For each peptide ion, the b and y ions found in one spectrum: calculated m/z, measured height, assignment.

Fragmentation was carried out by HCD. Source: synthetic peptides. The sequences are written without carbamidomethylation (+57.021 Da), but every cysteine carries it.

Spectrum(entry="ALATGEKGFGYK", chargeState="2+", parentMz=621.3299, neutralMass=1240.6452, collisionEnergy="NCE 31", mz=[147.113, 185.128, 256.166, 310.176, 357.213, 367.198, 443.227, 493.751, 514.266, 529.269, 571.287, 585.811, 699.382, 828.425, 885.446, 932.484, 986.494, 1057.531], intensity=[89, 92, 33, 9, 8, 9, 15, 56, 8, 100, 25, 40, 20, 12, 54, 8, 64, 70], ann=["y1", "b2", "b3", "y2", "b4", "y3", "y8^2", "y9^2", "y4", "y10^2", "y5", "y11^2", "y6", "y7", "y8", "b10", "y9", "y10"])

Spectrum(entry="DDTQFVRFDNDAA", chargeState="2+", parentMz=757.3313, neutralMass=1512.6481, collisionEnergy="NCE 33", mz=[161.092, 231.061, 332.109, 460.167, 607.236, 808.358, 862.405, 907.427, 1009.474, 1054.495, 1124.501, 1182.554, 1238.544, 1353.571], intensity=[45, 88, 39, 22, 37, 84, 39, 57, 18, 100, 52, 26, 26, 40], ann=["y2", "b2", "b3", "b4", "b5", "y7", "b7", "y8", "b8", "y9", "b9", "y10", "b10", "b11"])

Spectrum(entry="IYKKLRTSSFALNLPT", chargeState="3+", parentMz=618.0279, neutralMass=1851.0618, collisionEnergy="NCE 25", mz=[217.118, 277.155, 330.202, 648.377, 704.919, 761.941, 818.483], intensity=[100, 1, 4, 7, 10, 57, 84], ann=["y2", "b2", "y3", "b11^2", "b12^2", "b13^2", "b14^2"])

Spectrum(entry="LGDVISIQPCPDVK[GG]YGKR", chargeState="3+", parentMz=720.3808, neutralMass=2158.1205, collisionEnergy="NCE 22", mz=[171.113, 175.119, 286.140, 385.208, 498.292, 538.796, 585.324, 667.338, 731.367, 787.909, 826.467, 831.425, 887.967, 937.501, 995.015, 1023.525, 1333.668], intensity=[3, 3, 17, 31, 21, 5, 7, 57, 29, 25, 5, 100, 67, 7, 4, 9, 5], ann=["b2", "y1", "b3", "b4", "b5", "y8^2", "b6", "y10^2", "y11^2", "y12^2", "b8", "y13^2", "y14^2", "y15^2", "y16^2", "y17^2", "y10"])

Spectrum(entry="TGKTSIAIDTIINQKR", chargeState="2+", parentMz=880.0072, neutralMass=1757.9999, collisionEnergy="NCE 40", mz=[159.076, 175.119, 287.171, 303.214, 388.219, 431.272, 475.251, 545.315, 588.335, 658.399, 659.372, 771.484, 872.531, 987.558, 1100.642, 1171.679, 1284.763, 1371.795, 1472.843], intensity=[9, 86, 31, 11, 41, 13, 20, 20, 10, 24, 11, 18, 90, 61, 51, 100, 25, 32, 24], ann=["b2", "y1", "b3", "y2", "b4", "y3", "b5", "y4", "b6", "y5", "b7", "y6", "y7", "y8", "y9", "y10", "y11", "y12", "y13"])

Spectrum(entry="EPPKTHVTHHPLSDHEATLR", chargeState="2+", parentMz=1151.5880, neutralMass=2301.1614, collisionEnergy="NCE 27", mz=[175.119, 460.288, 690.357, 726.389, 789.425, 841.416, 875.443, 890.473, 925.966, 928.448, 990.014, 1027.532, 1038.540, 1087.067, 1138.585, 1164.591, 1275.644, 1412.703, 1513.751, 1576.787, 1612.819], intensity=[4, 6, 2, 35, 3, 2, 4, 3, 7, 3, 2, 4, 29, 100, 29, 11, 16, 5, 7, 7, 2], ann=["y1", "y4", "b6", "y6", "b7", "y7", "y15^2", "b8", "y16^2", "y8", "y17^2", "b9", "y18^2", "y19^2", "y10", "b10", "y11", "y12", "y13", "b14", "y14"])